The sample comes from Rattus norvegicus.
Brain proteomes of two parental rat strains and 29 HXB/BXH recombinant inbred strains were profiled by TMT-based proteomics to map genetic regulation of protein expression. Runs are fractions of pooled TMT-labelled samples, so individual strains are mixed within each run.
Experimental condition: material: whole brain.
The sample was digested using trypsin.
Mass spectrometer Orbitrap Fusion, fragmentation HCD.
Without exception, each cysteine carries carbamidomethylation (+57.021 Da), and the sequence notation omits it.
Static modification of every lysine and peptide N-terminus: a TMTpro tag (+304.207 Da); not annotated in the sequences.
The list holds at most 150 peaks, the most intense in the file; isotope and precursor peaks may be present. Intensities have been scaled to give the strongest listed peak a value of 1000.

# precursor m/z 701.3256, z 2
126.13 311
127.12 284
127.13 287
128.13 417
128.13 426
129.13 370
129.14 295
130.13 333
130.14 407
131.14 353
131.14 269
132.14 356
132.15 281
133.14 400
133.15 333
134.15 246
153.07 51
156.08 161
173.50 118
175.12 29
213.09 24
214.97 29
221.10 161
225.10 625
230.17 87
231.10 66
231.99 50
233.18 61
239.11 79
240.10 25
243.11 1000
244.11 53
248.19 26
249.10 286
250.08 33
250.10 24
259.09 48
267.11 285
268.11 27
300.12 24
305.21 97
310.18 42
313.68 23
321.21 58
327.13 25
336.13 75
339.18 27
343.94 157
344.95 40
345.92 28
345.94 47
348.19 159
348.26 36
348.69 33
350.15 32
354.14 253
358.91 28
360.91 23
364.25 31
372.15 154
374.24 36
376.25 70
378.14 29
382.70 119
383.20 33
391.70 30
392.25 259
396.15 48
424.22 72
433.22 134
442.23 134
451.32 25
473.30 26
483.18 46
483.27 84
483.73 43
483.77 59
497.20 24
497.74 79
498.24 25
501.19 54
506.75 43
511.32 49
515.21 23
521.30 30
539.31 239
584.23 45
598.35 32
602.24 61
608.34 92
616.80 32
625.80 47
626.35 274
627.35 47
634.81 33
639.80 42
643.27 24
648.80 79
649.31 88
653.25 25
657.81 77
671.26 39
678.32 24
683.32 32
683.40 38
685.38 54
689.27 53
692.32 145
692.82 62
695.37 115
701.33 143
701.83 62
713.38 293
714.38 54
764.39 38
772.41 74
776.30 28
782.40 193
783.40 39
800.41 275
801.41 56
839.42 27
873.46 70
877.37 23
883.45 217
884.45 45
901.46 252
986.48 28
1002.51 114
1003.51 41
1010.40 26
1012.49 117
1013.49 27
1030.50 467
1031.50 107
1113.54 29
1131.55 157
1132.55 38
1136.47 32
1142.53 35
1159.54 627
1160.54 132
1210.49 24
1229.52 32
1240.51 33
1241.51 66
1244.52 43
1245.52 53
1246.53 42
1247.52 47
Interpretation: SFSSSTEEHS (near certain)
PTMs: only the fixed ones; Chemical formula: C52[13C]7H89N13[15N]2O24; Share of listed intensity explained: 80%; Backbone bonds with an ion: 9 of 9; Measured neutral mass: 1400.637 Da
Fragment annotation:
243.11 y2
1159.54 b8
225.10 y2-H2O
1030.50 b7
128.13 reporter
128.13 reporter
130.14 reporter
133.14 reporter
129.13 reporter
132.14 reporter
131.14 reporter
133.15 reporter
130.13 reporter
126.13 reporter
129.14 reporter
713.38 b4
127.13 reporter
249.10 int. EH-H2O
267.11 int. EH
127.12 reporter
132.15 reporter
800.41 b5
626.35 b3
131.14 reporter
392.25 b1
354.14 y3-H2O
901.46 b6
134.15 reporter
539.31 b2
883.45 b6-H2O
782.40 b5-H2O
1131.55 a8
372.15 y3
692.32 parent-H2O++
701.33 parent++
1160.54 b8 13C
1012.49 b7-H2O
695.37 b4-H2O
1002.51 a7
1031.50 b7 13C
305.21 intact tag
608.34 b3-H2O
649.31 b9++ 13C
648.80 b9++
239.11 int. EH-CO
772.41 a5
873.46 a6
231.10 int. TE
692.82 parent-H2O++ 13C
701.83 parent++ 13C
602.24 y5
801.41 b5 13C
685.38 a4
714.38 b4 13C
501.19 y4
244.11 y2 13C
689.27 y6
511.32 a2
396.15 int. EEH
259.09 int. EE
627.35 b3 13C
483.18 y4-H2O
584.23 y5-H2O
884.45 b6-H2O 13C
639.80 b9-H2O++
1003.51 a7 13C
783.40 b5-H2O 13C
671.26 y6-H2O
1132.55 a8 13C
598.35 a3
364.25 a1
521.30 b2-H2O
378.14 int. EEH-H2O
776.30 y7
1013.49 b7-H2O 13C
268.11 int. EH 13C
1010.40 y9
250.10 int. EH-H2O 13C
213.09 int. TE-H2O
497.20 int. TEEH